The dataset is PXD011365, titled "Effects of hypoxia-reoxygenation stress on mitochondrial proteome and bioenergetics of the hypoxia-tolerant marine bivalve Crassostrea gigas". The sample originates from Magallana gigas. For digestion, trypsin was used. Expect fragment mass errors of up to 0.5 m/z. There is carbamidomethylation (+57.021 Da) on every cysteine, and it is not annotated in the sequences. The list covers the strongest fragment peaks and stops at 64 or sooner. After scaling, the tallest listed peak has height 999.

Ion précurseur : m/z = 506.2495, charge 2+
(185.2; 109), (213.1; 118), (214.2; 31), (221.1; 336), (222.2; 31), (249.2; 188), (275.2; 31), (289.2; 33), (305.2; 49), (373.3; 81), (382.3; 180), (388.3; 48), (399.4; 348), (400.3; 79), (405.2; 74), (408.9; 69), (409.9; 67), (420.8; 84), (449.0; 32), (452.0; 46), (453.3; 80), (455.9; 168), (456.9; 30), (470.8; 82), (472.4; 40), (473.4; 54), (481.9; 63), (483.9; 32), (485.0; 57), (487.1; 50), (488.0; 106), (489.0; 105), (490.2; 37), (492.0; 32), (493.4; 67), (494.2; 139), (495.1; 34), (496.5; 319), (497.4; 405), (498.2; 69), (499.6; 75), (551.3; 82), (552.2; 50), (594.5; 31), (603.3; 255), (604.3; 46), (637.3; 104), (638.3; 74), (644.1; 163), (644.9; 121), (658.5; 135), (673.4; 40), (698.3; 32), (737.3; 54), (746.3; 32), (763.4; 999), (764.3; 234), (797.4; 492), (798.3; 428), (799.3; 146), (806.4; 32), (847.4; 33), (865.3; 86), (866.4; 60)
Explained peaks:
* 763.4 = y6+
* 497.4 = parent-H2O++
* 221.1 = a2+
* 603.3 = y5+
* 764.3 = y6+ isotope
* 249.2 = b2+
* 382.3 = y6++
* 455.9 = y7++
* 865.3 = b7+
* 373.3 = y6-H2O++
* 866.4 = b7+ isotope
* 737.3 = b6+
* 388.3 = y3+
* 604.3 = y5+ isotope
* 847.4 = b7-H2O+
* 746.3 = y6-NH3+
* 275.2 = y2+
Call: TFCSQLQK
Probability correct: 0.99
Mods: only the fixed ones | Monoisotopic mass: 1010.4855 Da | Precursor mass error: -1.1 ppm | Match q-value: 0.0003 | Taxon: Magallana gigas | Stretches of unproven order: S4-Q5